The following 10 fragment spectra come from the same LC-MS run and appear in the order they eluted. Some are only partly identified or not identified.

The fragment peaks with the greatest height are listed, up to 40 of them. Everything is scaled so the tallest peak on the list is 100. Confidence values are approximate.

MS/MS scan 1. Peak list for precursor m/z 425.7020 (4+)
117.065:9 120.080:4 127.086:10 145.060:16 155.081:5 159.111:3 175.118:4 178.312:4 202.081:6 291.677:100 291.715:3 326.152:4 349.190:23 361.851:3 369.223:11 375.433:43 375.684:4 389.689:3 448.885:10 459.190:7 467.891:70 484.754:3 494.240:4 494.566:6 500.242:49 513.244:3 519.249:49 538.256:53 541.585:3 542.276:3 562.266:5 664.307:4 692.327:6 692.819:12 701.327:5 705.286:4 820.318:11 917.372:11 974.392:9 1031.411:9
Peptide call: SGGPGGFGDRDDGRPPR
Posterior probability: 99%
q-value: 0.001
Observed mass: 1698.779 Da
Ion assignments:
175.12 → y1
369.22 → y3
291.68 → y5 2+
349.19 → y6 2+
484.75 → y8 2+
361.85 → y9 3+
448.89 → y12 3+
701.33 → y13 2+
467.89 → y13 3+
500.24 → y14 3+
375.43 → y14 4+
519.25 → y15 3+
389.69 → y15 4+
538.26 → y16 3+
145.06 → b2
202.08 → b3
562.27 → y10-NH3 2+
664.31 → y12-NH3 2+
692.33 → y13-H2O 2+
692.82 → y13-NH3 2+
117.07 → a2
127.09 → GP-CO internal
155.08 → GP internal
120.08 → F immonium
375.68 → y14 4+ M+1

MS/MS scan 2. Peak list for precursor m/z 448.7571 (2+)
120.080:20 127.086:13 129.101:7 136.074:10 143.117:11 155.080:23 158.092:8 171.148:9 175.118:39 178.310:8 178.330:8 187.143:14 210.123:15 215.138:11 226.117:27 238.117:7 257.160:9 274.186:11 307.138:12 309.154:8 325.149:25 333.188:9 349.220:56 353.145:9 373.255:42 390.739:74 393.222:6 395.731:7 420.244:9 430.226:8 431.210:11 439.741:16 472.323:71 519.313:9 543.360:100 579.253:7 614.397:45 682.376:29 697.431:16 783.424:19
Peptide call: LTYVSSVK
Posterior probability: 90%
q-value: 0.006
Observed mass: 895.500 Da
Ion assignments:
420.24 → y4
519.31 → y5
682.38 → y6
783.42 → y7
215.14 → b2
129.10 → y1-H2O
187.14 → a2
136.07 → Y immonium

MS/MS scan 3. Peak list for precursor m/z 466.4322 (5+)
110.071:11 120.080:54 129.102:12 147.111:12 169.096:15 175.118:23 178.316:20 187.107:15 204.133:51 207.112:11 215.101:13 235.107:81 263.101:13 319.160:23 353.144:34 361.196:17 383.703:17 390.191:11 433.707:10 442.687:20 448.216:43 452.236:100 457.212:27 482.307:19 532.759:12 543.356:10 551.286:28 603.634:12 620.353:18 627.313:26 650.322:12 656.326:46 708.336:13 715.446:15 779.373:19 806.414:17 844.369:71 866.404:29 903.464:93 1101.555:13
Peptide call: VDFSATTRPHDPTPGEYRGPK
Posterior probability: 90%
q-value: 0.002
Observed mass: 2327.125 Da
Ion assignments:
147.11 → y1
620.35 → y5
806.41 → y7
903.46 → y8
452.24 → y8 2+
1101.56 → y10
551.29 → y10 2+
603.63 → y16 3+
627.31 → y17 3+
656.33 → y18 3+
215.10 → b2
129.10 → y1-H2O
187.11 → a2
207.11 → FS-CO internal
235.11 → FS internal
263.10 → DF internal
110.07 → H immonium
120.08 → F immonium

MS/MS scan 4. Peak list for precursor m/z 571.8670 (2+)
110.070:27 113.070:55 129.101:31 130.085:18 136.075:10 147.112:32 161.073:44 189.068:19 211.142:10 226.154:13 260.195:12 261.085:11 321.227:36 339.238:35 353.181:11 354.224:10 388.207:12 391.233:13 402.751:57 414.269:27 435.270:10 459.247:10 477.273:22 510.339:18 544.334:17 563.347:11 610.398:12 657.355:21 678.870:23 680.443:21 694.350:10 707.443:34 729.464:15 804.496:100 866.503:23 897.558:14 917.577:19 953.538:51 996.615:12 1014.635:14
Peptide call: KPLPPPVPAVK
Posterior probability: 99%
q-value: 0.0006
Observed mass: 1141.719 Da
Ion assignments:
147.11 → y1
414.27 → y4
707.44 → y7
354.22 → y7 2+
804.50 → y8
402.75 → y8 2+
917.58 → y9
1014.64 → y10
226.15 → b2
339.24 → b3
729.46 → b7
897.56 → b9
996.62 → b10
129.10 → y1-H2O
130.09 → y1-NH3
321.23 → b3-H2O
563.35 → parent-NH3 2+
211.14 → PL internal
391.23 → PPPV internal
Probably mixed in: GMSGEAVHILK, charge 2, m/z 571.30; its peaks: b2 189.07, y2 260.20, y4 510.34, y6 680.44, y8 866.50, y9 953.54

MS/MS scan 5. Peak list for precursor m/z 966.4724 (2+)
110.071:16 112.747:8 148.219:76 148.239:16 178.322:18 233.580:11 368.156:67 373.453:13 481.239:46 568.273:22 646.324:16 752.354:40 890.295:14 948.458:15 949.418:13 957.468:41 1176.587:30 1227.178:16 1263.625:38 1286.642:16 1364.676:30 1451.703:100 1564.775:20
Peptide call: (ac)-STHLSTSSSSGLVATANNR
Posterior probability: 90%
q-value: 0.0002
From protein: BY PROTMAP: gi|472583864|gb|EMS21480.1| Ras GTPase-activating protein [Rhodosporidium toruloides NP11] gi|647403649|emb|CDR49740.1| RHTO0S31e00562g1_1 [Rhodosporidium toruloides] (FGENESH: predicted gene_16.47, A0A0K3CRN1)
Position in protein: 2-20
Observed mass: 1930.930 Da
Ion assignments:
646.32 → y6
1176.59 → y12
1263.63 → y13
1364.68 → y14
1451.70 → y15
1564.78 → y16
368.16 → b3
481.24 → b4
568.27 → b5
957.47 → parent-H2O 2+
110.07 → H immonium

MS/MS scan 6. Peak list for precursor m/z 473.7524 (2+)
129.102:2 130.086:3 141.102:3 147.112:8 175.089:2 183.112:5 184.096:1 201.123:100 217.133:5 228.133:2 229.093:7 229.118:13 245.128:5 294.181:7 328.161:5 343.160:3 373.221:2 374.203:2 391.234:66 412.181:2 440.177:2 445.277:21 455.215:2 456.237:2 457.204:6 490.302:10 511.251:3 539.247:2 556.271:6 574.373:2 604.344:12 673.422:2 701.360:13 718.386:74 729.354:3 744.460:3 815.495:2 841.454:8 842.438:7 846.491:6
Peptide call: DLNNVPFK
Posterior probability: 99%
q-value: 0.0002
Observed mass: 945.490 Da
Ion assignments:
147.11 → y1
294.18 → y2
391.23 → y3
490.30 → y4
604.34 → y5
718.39 → y6
229.12 → b2
343.16 → b3
457.20 → b4
556.27 → b5
129.10 → y1-H2O
130.09 → y1-NH3
373.22 → y3-H2O
374.20 → y3-NH3
701.36 → y6-NH3
440.18 → b4-NH3
539.25 → b5-NH3
201.12 → a2
217.13 → PF-CO internal
228.13 → LN internal
229.09 → NN internal
245.13 → PF internal
328.16 → NNV internal

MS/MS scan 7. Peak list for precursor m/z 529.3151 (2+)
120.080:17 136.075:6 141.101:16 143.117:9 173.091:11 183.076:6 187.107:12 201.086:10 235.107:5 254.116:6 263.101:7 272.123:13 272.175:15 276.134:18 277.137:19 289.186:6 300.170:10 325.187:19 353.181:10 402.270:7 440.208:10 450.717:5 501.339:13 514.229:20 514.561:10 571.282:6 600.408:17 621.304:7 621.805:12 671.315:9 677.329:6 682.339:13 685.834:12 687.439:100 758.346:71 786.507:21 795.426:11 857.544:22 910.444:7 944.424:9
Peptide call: EAAVSVVLAAK
Posterior probability: 99%
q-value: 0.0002
Observed mass: 1056.616 Da
Ion assignments:
289.19 → y3
402.27 → y4
501.34 → y5
600.41 → y6
687.44 → y7
786.51 → y8
857.54 → y9
201.09 → b2
272.12 → b3
183.08 → b2-H2O
254.12 → b3-H2O
353.18 → b4-H2O
440.21 → b5-H2O
173.09 → a2
187.11 → VS internal

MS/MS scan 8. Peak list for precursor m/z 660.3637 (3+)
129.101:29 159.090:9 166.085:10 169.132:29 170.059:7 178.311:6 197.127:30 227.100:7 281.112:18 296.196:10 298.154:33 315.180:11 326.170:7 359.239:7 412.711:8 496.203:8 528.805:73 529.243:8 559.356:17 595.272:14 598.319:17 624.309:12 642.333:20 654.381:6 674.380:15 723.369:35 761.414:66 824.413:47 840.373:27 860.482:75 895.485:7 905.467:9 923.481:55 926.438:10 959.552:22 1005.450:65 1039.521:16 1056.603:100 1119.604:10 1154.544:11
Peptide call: SLKPGDPEVPVVSDTVIAR
Posterior probability: 99%
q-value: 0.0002
Observed mass: 1978.069 Da
Ion assignments:
359.24 → y3
559.36 → y5
674.38 → y6
761.41 → y7
860.48 → y8
959.55 → y9
1056.60 → y10
528.81 → y10 2+
598.32 → b6
824.41 → b8
412.71 → b8 2+
923.48 → b9
1119.60 → b11
905.47 → b9-H2O
895.49 → a9
169.13 → VP-CO internal
197.13 → VP internal
227.10 → PE internal
296.20 → VPV internal
326.17 → PEV internal
496.20 → PGDPE internal
595.27 → PGDPEV internal

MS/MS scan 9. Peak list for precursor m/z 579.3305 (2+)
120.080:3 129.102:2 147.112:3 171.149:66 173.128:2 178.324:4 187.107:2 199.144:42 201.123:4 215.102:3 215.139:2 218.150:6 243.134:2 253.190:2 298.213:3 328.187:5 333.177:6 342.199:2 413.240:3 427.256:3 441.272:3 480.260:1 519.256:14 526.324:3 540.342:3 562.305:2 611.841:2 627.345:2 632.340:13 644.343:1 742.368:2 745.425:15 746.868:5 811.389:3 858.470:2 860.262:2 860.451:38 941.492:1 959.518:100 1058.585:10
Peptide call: VVVDLLWDAK
Posterior probability: 99%
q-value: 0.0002
Observed mass: 1156.646 Da
Ion assignments:
147.11 → y1
218.15 → y2
333.18 → y3
519.26 → y4
632.34 → y5
745.43 → y6
860.45 → y7
959.52 → y8
480.26 → y8 2+
1058.59 → y9
199.14 → b2
298.21 → b3
413.24 → b4
526.32 → b5
129.10 → y1-H2O
201.12 → y2-NH3
171.15 → a2
187.11 → VD-CO internal
215.10 → VD internal
328.19 → VDL internal
342.20 → DLL internal
427.26 → VVDL internal
441.27 → VDLL internal

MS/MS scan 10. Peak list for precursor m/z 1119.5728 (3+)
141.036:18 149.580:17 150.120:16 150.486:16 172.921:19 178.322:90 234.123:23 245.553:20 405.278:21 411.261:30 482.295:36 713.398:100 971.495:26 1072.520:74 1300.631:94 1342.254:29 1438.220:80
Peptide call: SPLLAPFRPAAANGSYLSSGVDITEEPDQVVR
Posterior probability: 60%
Observed mass: 3355.697 Da
Ion assignments:
713.40 → y6
971.50 → y8
1072.52 → y9
1300.63 → y11
1438.22 → y27 2+
411.26 → b4
482.30 → b5

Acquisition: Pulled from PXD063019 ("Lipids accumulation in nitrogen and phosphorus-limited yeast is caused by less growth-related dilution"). Species in the dataset: Yarrowia lipolytica and Rhodotorula toruloides. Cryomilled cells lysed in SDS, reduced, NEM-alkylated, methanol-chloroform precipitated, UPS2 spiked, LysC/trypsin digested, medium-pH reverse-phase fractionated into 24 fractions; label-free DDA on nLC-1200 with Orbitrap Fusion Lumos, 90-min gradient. Experimental condition: strain: IFO0880; material: cells; method: label-free data-dependent acquisition, Orbitrap Fusion Lumos. Proteins were proteolysed with trypsin. Fragmentation = HCD.